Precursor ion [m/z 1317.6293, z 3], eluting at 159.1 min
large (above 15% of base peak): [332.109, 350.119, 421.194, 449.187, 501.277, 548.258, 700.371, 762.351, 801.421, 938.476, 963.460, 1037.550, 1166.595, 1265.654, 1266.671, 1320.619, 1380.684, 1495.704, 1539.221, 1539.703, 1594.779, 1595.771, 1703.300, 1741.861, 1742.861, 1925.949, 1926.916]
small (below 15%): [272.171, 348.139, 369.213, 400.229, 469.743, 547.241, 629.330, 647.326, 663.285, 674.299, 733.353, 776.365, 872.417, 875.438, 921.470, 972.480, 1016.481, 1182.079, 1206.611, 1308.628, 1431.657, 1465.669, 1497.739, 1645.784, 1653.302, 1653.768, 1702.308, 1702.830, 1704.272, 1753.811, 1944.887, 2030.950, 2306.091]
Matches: {"VTC[Methylthio]VVVDISKDDPEVQFSW[Oxidation]FVDDVEVHTAQTQPR": "75%"}
Neutral mass: 3949.866 Da
Fragment annotation:
938.476: y_8+
449.187: b_4+
801.421: y_7+
1495.704: y_13+
1037.550: y_9+
1595.771: y_14+ isotope
548.258: b_5+
1166.595: y_10+
350.119: b_3+
700.371: y_6+
1380.684: y_12+
332.109: b_3-H2O+
1594.779: y_14+
963.460: y_16-H2O++
421.194: a_4+
1320.619: b_12+
1742.861: y_15+ isotope
1926.916: y_16-NH3+
1265.654: y_11+
762.351: b_7+
501.277: y_4+
1741.861: y_15+
469.743: y_8++
629.330: y_5+
400.229: y_3+
1645.784: b_15+
272.171: y_2+
2030.950: y_17+
2306.091: y_19+
1702.308: y_29++
875.438: b_8+
647.326: b_6+
348.139: int. C[Methylthio]VV

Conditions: The sample derives from Homo sapiens. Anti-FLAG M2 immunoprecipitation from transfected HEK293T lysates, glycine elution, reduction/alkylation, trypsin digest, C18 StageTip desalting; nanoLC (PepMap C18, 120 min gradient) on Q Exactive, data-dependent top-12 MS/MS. Recorded for this sample: strain: HEK293T; material: cells (anti-FLAG immunoprecipitate); treatment: empty vector control; time: 48 h after transfection; extract: glycine eluate, trypsin digest. Protease used: trypsin. Mass spectrometer Q Exactive, fragmentation HCD.